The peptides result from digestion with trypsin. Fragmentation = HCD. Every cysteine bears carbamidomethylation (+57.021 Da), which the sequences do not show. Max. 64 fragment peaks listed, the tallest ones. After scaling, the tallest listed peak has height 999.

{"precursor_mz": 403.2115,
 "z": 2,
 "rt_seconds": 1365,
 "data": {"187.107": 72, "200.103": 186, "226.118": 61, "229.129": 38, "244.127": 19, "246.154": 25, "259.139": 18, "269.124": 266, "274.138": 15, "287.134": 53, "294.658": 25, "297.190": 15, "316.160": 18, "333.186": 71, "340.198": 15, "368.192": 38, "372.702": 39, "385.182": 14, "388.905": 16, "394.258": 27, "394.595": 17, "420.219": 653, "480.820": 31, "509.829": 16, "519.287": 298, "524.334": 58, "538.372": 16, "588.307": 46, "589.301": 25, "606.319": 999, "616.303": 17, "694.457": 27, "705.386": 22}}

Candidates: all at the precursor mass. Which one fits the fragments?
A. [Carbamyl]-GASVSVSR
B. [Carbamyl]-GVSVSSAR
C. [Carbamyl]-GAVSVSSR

Choice B ([Carbamyl]-GVSVSSAR).

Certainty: confident
Peak annotations:
m/z 606.319: y6
m/z 420.219: y4
m/z 519.287: y5
m/z 269.124: b3-H2O
m/z 200.103: b2
m/z 187.107: int. VS
m/z 333.186: y3
m/z 287.134: b3
m/z 588.307: y6-H2O
m/z 229.129: y2-NH3
m/z 368.192: b4-H2O
m/z 246.154: y2
m/z 294.658: y6-H2O(2+)
m/z 705.386: y7
m/z 316.160: y3-NH3
m/z 259.139: a3
m/z 274.138: int. SVS